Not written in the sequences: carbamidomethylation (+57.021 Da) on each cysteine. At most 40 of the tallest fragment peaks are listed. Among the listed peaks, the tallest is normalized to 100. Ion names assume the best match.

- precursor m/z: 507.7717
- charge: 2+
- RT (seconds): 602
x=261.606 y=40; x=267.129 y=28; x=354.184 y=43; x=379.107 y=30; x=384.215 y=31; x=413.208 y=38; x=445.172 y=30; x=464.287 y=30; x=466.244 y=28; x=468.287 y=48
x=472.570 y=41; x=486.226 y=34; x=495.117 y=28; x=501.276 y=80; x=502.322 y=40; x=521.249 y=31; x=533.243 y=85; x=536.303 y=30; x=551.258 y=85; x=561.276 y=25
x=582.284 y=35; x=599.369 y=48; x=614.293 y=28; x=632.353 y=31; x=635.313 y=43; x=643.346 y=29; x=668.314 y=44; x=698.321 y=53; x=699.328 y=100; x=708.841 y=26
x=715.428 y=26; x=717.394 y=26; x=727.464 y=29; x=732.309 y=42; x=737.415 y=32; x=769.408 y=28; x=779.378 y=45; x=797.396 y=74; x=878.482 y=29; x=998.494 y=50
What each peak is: 267.129 (b6-18^2+) | 464.287 (y4) | 533.243 (b6-18) | 551.258 (b6) | 698.321 (b7) | 737.415 (y7) | 779.378 (b8-18) | 797.396 (b8)
Peptide candidates:
1. HGT(-h2o)VSSFVAK (35%)
Precursor neutral mass: 1013.529 Da

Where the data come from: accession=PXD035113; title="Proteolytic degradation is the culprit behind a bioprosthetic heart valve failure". Taxonomy: Homo sapiens. Cleavage enzyme: trypsin. The peptides were measured on maXis.